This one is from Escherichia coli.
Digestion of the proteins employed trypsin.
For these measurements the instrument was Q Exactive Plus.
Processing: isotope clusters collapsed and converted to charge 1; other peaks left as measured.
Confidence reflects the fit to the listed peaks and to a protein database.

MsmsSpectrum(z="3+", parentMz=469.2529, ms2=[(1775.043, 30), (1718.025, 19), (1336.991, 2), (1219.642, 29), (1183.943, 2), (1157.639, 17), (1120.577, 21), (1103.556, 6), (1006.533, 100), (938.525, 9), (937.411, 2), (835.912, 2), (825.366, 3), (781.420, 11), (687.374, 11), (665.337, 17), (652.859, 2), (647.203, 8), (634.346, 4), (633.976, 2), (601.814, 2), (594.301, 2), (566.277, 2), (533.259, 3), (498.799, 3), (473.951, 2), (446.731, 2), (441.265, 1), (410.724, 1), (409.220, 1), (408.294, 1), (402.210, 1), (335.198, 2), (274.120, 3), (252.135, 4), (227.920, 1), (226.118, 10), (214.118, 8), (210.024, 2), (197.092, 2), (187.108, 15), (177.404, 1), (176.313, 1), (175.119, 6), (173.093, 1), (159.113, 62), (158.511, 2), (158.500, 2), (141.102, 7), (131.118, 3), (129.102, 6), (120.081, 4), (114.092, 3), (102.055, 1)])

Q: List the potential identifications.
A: SVVNPQFKETTR
Reliability: 99%

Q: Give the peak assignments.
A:
102.055 Imm-E
120.081 Imm-F
159.113 a_2
175.119 y_1
187.108 b_2
214.118 internal VN
226.118 internal PQ
446.731 y_7-NH3²⁺
601.814 y_10-NH3²⁺
634.346 y_5
781.420 y_6
1006.533 y_8
1103.556 y_9-NH3
1120.577 y_9
1219.642 y_10

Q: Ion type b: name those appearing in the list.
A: b2.